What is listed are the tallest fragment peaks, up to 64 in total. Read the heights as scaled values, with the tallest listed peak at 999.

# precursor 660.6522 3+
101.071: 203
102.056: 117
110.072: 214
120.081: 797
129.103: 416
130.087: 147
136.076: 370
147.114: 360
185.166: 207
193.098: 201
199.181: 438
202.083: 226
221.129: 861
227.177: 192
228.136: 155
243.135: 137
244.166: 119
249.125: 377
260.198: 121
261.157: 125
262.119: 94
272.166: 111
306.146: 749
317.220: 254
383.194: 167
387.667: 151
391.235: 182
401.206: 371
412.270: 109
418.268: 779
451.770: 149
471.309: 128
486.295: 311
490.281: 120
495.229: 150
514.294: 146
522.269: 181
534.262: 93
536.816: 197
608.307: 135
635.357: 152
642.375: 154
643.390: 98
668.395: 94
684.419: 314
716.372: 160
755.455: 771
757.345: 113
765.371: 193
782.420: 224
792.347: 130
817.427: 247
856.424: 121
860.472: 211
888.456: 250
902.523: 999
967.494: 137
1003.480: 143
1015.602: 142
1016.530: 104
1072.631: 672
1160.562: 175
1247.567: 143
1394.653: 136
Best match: ILNSSAFDEFVDDDHKK
Estimated confidence: probable
Runners-up: -
Elemental formula: C87H130N22O31
Calculated monoisotopic mass: 1978.9272 Da
Mass error: +3.8 ppm
Explained intensity: 22%
Cleavages seen: 8 of 16
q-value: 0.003
Source protein: Glutathione S-transferase omega-like 2 (ECM4, P36156)
Protein's organism: Saccharomyces cerevisiae
Order taken from the database: N3-A6, D8-E9, H15-K16
Peaks accounted for:
| m/z | ion |
|---|---|
| 102.06 | immonium E |
| 110.07 | immonium H |
| 120.08 | immonium F |
| 129.10 | y1-H2O |
| 130.09 | y1-NH3 |
| 147.11 | y1 |
| 199.18 | a2 |
| 227.18 | b2 |
| 412.27 | y3 |
| 716.37 | b7-NH3 |
| 757.35 | y6 |
| 856.42 | y7 |
| 1003.48 | y8 |
| 1247.57 | y10 |
| 1394.65 | y11 |

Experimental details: This sample is of Saccharomyces cerevisiae origin. The sample: material: mitochondria; genotype: wild type; method: Orbitrap Exploris 480, DDA positive mode. Protease: trypsin. Method used for fragmentation: HCD.